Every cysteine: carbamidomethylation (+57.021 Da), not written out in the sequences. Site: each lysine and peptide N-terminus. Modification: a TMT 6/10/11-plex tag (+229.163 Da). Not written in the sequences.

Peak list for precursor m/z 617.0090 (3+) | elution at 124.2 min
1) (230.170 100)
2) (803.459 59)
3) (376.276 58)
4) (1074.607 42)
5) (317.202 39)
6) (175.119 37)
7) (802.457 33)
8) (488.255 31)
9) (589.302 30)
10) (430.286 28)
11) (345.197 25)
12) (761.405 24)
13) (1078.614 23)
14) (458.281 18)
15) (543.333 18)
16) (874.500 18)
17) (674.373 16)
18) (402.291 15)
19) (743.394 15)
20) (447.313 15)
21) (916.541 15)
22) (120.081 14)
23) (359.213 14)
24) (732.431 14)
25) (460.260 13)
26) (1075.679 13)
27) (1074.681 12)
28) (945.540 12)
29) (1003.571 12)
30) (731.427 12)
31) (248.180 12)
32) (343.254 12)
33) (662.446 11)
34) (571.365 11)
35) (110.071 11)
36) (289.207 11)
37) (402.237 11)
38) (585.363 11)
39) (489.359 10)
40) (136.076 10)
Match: LAEMSLEQDNIK
Assignment confidence: high
Also possible: none in contention
Modified residues: only the fixed ones; Elemental formula: C74[13C]8H139N17[15N]2O26S; Mass error: -0.9 ppm; Explained intensity: 29%
Ions assigned: cleaved tag 230.170 | y1 376.276 | b5 761.405 | b3 543.333 | b4 674.373 | b5-H2O 743.394 | b1 343.254 | y2 489.359

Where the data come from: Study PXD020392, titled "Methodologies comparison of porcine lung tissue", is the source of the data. Derived from Sus scrofa domesticus. The sample: material: lung tissue; tmt mix: control and hydrogen sulfide inhalation lung samples; fraction: fraction 4. Proteins were subjected to digestion with trypsin. Precursors were fragmented using HCD; instrument: Orbitrap Fusion Lumos.